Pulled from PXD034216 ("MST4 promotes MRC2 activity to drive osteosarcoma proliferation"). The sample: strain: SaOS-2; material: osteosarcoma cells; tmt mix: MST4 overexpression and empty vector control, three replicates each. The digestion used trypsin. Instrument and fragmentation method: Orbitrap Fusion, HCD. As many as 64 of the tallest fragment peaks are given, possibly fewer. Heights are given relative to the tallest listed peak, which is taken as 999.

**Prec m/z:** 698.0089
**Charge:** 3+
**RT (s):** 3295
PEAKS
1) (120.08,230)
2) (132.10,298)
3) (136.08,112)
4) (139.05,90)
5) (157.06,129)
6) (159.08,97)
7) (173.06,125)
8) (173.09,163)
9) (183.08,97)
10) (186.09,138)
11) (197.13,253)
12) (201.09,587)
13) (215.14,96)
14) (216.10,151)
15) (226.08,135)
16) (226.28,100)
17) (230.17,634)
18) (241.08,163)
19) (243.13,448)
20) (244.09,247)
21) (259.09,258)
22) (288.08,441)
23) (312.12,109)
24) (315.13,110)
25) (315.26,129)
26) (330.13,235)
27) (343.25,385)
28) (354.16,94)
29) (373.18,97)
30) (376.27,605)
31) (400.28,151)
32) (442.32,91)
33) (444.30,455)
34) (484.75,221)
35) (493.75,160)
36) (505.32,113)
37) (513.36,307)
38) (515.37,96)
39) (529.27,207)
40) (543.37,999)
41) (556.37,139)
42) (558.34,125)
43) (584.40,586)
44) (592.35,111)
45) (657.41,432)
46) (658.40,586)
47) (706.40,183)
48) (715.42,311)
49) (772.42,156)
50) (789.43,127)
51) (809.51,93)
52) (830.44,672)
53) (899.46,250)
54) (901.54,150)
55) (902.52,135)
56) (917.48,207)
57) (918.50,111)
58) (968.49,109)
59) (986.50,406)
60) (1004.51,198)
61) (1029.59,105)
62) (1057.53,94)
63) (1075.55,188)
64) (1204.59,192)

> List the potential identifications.
1. (tmt)-ITVN(deam)GDSSAEAEELANEI (probable)

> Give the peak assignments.
132.10 y1, 343.25 b1, 444.30 b2, 543.37 b3, 658.40 b4, 715.42 b5, 830.44 b6, 917.48 b7, 1004.51 b8, 1075.55 b9, 1204.59 b10, 243.13 y2-H2O, 899.46 b7-H2O, 986.50 b8-H2O, 1057.53 b9-H2O, 315.26 a1, 515.37 a3, 288.08 int. N(deam)GD, 312.12 int. EAE-H2O, 315.13 int. ANE, 330.13 int. EAE, 230.17 cleaved tag

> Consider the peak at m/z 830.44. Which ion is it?
m/z 830.44 represents b6, namely the first 6 residues (ITVNGD), charge 1+.